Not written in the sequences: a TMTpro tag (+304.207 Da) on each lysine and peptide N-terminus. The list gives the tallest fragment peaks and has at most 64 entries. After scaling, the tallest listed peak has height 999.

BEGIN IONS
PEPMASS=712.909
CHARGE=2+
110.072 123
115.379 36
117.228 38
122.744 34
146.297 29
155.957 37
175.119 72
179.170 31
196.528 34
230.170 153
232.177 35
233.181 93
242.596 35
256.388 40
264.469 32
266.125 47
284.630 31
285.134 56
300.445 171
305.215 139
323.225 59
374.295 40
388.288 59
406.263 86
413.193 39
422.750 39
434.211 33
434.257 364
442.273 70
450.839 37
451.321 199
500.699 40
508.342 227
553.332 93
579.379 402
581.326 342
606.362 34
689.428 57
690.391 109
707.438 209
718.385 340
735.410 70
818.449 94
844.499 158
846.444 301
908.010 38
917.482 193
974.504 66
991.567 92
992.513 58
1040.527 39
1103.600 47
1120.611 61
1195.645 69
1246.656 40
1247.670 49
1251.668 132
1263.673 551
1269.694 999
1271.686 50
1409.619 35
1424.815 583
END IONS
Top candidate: EFHQAGK, 99%
Theoretical neutral mass: 1423.8069 Da
Matched intensity: 55%
Taxon: Homo sapiens
Annotation:
immonium H	110.07
HQ internal	266.13
FH internal	285.13
whole tag	305.22
a1	406.26
FHQ internal	413.19
y5++	422.75
b1	434.26
y1	451.32
y2	508.34
a2	553.33
y3	579.38
b2	581.33
y4-H2O	689.43
a3	690.39
y4	707.44
b3	718.39
a4	818.45
y5	844.50
b4	846.44
b5	917.48
b6	974.50
y6	991.57
precursor	1424.82

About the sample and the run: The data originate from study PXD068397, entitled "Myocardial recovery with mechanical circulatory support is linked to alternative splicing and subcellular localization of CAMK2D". Sampled organism(s): Homo sapiens. The protein sample was treated with trypsin for digestion. For these measurements the instrument was Q Exactive HF-X. Fragment peaks have been charge-reduced to 1+ wherever their charge could be determined.